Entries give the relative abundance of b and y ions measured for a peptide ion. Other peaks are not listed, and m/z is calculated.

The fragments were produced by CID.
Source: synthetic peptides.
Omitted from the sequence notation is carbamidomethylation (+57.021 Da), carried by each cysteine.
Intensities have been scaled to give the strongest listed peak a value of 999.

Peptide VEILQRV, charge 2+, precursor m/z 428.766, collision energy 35
229.118, 699 <b2+>
274.187, 70 <y2+>
314.711, 130 <y5++>
342.202, 230 <b3+>
370.227, 549 <b6++>
379.232, 80 <y6++>
402.246, 240 <y3+>
455.286, 80 <b4+>
515.330, 410 <y4+>
583.345, 40 <b5+>
628.414, 999 <y5+>
739.446, 90 <b6+>
757.457, 50 <y6+>

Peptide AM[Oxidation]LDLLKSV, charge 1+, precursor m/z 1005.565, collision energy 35
332.164, 30 <b3+>
333.213, 80 <y3+>
446.297, 70 <y4+>
447.191, 130 <b4+>
559.381, 140 <y5+>
560.275, 430 <b5+>
673.359, 999 <b6+>
674.408, 70 <y6+>
787.492, 110 <y7+>
801.454, 230 <b7+>
888.486, 759 <b8+>

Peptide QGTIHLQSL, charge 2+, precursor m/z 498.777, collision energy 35
186.087, 37 <b2+>
219.134, 999 <y2+>
269.143, 49 <b5++>
287.135, 62 <b3+>
299.171, 12 <y5++>
325.685, 74 <b6++>
347.193, 210 <y3+>
355.713, 49 <y6++>
389.714, 247 <b7++>
400.219, 136 <b4+>
406.237, 136 <y7++>
433.230, 629 <b8++>
434.748, 25 <y8++>
460.277, 259 <y4+>
537.278, 99 <b5+>
597.336, 222 <y5+>
650.362, 247 <b6+>
710.420, 111 <y6+>
778.421, 506 <b7+>
811.467, 74 <y7+>
865.453, 49 <b8+>
868.489, 37 <y8+>

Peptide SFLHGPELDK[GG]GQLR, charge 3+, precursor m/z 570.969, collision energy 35
175.119, 50 <y1+>
235.108, 120 <b2+>
243.129, 40 <b4++>
271.640, 20 <b5++>
288.203, 120 <y2+>
348.192, 40 <b3+>
358.214, 480 <y5++>
384.687, 50 <b7++>
415.728, 200 <y6++>
416.262, 110 <y3+>
441.229, 30 <b8++>
472.270, 350 <y7++>
473.283, 999 <y4+>
485.251, 210 <b4+>
498.743, 120 <b9++>
536.791, 20 <y8++>
542.272, 120 <b5+>
585.317, 110 <y9++>
613.828, 549 <y10++>
619.812, 460 <b10++>
639.325, 60 <b6+>
648.323, 60 <b11++>
682.357, 749 <y11++>
712.352, 90 <b12++>
715.421, 180 <y5+>
738.900, 609 <y12++>
768.367, 310 <b7+>
812.434, 30 <y13++>
830.448, 130 <y6+>
881.452, 260 <b8+>
943.532, 20 <y7+>
996.479, 190 <b9+>
1226.649, 30 <y10+>

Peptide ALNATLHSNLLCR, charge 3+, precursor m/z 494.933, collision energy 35
185.128, 110 <b2+>
299.171, 30 <b3+>
335.150, 20 <y2+>
370.208, 30 <b4+>
448.234, 50 <y3+>
450.229, 20 <y7++>
461.741, 20 <b9++>
471.256, 50 <b5+>
506.771, 50 <y8++>
518.283, 30 <b10++>
557.295, 140 <y9++>
561.318, 10 <y4+>
584.340, 20 <b6+>
592.814, 160 <y10++>
649.835, 999 <y11++>

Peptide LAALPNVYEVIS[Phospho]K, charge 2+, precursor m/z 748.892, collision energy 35
256.166, 200 <b3+>
314.111, 50 <y2+>
369.250, 190 <b4+>
409.688, 30 <y6++>
427.195, 40 <y3+>
459.223, 20 <y7++>
466.302, 20 <b5+>
516.244, 50 <y8++>
526.264, 80 <y4+>
564.770, 170 <y9++>
580.345, 20 <b6+>
621.312, 120 <y10++>
655.306, 460 <y5+>
656.831, 120 <y11++>
679.414, 90 <b7+>
692.350, 160 <y12++>
818.370, 110 <y6+>
842.477, 50 <b8+>
917.438, 30 <y7+>
971.520, 30 <b9+>
1031.481, 90 <y8+>
1070.588, 60 <b10+>
1128.534, 999 <y9+>
1183.672, 40 <b11+>
1241.618, 70 <y10+>
1312.655, 50 <y11+>
1350.671, 10 <b12+>

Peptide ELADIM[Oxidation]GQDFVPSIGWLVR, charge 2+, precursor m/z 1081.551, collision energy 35
542.282, 10 <b5+>
630.372, 170 <y5+>
689.317, 10 <b6+>
743.456, 30 <y6+>
810.914, 10 <y14++>
830.488, 20 <y7+>
867.456, 20 <y15++>
874.398, 20 <b8+>
927.541, 999 <y8+>
960.488, 20 <y17++>
989.424, 20 <b9+>
1017.030, 10 <y18++>
1026.609, 100 <y9+>
1136.493, 40 <b10+>
1173.678, 40 <y10+>
1235.561, 320 <b11+>
1288.705, 60 <y11+>
1416.763, 10 <y12+>
1473.785, 70 <y13+>
1532.730, 70 <b14+>
1620.820, 40 <y14+>
1775.831, 10 <b16+>
1987.983, 20 <b18+>

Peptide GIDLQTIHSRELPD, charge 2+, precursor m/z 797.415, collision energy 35
231.098, 40 <y2+>
286.140, 20 <b3+>
344.182, 10 <y3+>
399.224, 20 <b4+>
483.256, 10 <b9++>
527.282, 20 <b5+>
534.278, 10 <y9++>
561.307, 40 <b10++>
598.307, 20 <y10++>
625.828, 340 <b11++>
628.330, 30 <b6+>
629.325, 60 <y5+>
654.849, 60 <y11++>
682.370, 999 <b12++>
712.362, 60 <y12++>
716.357, 160 <y6+>
730.896, 180 <b13++>
741.414, 70 <b7+>
768.904, 60 <y13++>
853.416, 190 <y7+>
878.473, 80 <b8+>
965.505, 50 <b9+>
966.500, 90 <y8+>
1067.548, 90 <y9+>
1121.606, 20 <b10+>
1195.607, 20 <y10+>
1250.649, 40 <b11+>
1363.733, 240 <b12+>

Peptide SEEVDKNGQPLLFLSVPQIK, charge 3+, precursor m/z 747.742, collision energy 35
243.158, 20 <y4++>
260.197, 20 <y2+>
344.661, 10 <b6++>
388.255, 50 <y3+>
430.193, 10 <b8++>
445.193, 20 <b4+>
485.308, 999 <y4+>
494.223, 30 <b9++>
542.749, 40 <b10++>
560.220, 20 <b5+>
584.377, 490 <y5+>
599.291, 90 <b11++>
627.895, 240 <y11++>
655.833, 370 <b12++>
671.409, 639 <y6+>
688.315, 90 <b6+>
691.924, 10 <y12++>
720.435, 140 <y13++>
729.367, 340 <b13++>
777.456, 180 <y14++>
784.493, 190 <y7+>
785.909, 629 <b14++>
829.425, 370 <b15++>
841.504, 20 <y15++>
859.379, 20 <b8+>
878.959, 340 <b16++>
899.017, 20 <y16++>
927.486, 120 <b17++>
931.561, 390 <y8+>
948.551, 30 <y17++>
987.438, 170 <b9+>
991.515, 70 <b18++>
1013.073, 30 <y18++>
1044.645, 90 <y9+>
1048.057, 350 <b19++>
1077.594, 220 <y19++>
1197.575, 20 <b11+>
1254.782, 20 <y11+>
1310.659, 30 <b12+>

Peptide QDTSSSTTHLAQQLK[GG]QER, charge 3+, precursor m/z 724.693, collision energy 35
244.093, 70 <b2+>
304.162, 100 <y2+>
337.683, 50 <y4++>
345.140, 20 <b3+>
394.225, 70 <y5++>
432.220, 450 <y3+>
458.254, 60 <y6++>
473.199, 10 <b9++>
519.205, 20 <b5+>
522.283, 150 <y7++>
529.741, 40 <b10++>
557.802, 190 <y8++>
565.260, 70 <b11++>
606.237, 50 <b6+>
614.344, 170 <y9++>
629.289, 120 <b12++>
674.358, 759 <y4+>
682.873, 160 <y10++>
693.318, 140 <b13++>
707.284, 759 <b7+>
733.397, 140 <y11++>
749.860, 80 <b14++>
783.921, 280 <y12++>
787.442, 370 <y5+>
827.437, 350 <y13++>
870.929, 699 <b15++>
914.469, 430 <y15++>
915.501, 300 <y6+>
934.958, 40 <b16++>
945.391, 20 <b9+>
964.993, 999 <y16++>
999.480, 110 <b17++>
1022.506, 120 <y17++>
1043.559, 230 <y7+>
1058.475, 20 <b10+>
1114.596, 220 <y8+>
1129.512, 30 <b11+>
1227.680, 60 <y9+>
1498.713, 10 <b14+>

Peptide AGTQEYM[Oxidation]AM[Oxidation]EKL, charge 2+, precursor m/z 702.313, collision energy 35
230.114, 38 <b3+>
260.197, 173 <y2+>
358.172, 77 <b4+>
389.239, 135 <y3+>
459.209, 19 <y7++>
487.215, 269 <b5+>
523.730, 96 <y8++>
536.275, 423 <y4+>
587.760, 211 <y9++>
607.312, 519 <y5+>
636.765, 826 <b11++>
638.283, 999 <y10++>
650.278, 154 <b6+>
754.347, 365 <y6+>
797.313, 192 <b7+>
868.351, 192 <b8+>
917.411, 903 <y7+>
1015.386, 269 <b9+>
1046.453, 577 <y8+>
1144.429, 577 <b10+>
1174.512, 77 <y9+>
1272.524, 19 <b11+>

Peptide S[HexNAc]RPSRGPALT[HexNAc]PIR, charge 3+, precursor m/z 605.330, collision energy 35
175.119, 100 <y1+>
385.256, 50 <y3+>
394.206, 170 <b5++>
422.717, 90 <b6++>
447.220, 120 <b2+>
471.244, 30 <b7++>
485.782, 10 <y7++>
506.762, 20 <b8++>
563.304, 20 <b9++>
592.343, 30 <y9++>
631.305, 20 <b4+>
684.386, 430 <y11++>
689.383, 40 <y4+>
762.436, 20 <y12++>
763.894, 40 <b11++>
787.406, 30 <b5+>
802.467, 30 <y5+>
820.436, 999 <b12++>
970.557, 80 <y7+>
1027.578, 180 <y8+>

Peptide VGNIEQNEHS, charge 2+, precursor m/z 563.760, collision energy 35
243.109, 259 <y2+>
372.151, 296 <y3+>
384.224, 185 <b4+>
485.715, 148 <y8++>
486.194, 999 <y4+>
511.239, 999 <b9++>
513.267, 962 <b5+>
514.226, 370 <y9++>
614.253, 851 <y5+>
641.325, 185 <b6+>
743.295, 814 <y6+>
755.368, 74 <b7+>
884.411, 111 <b8+>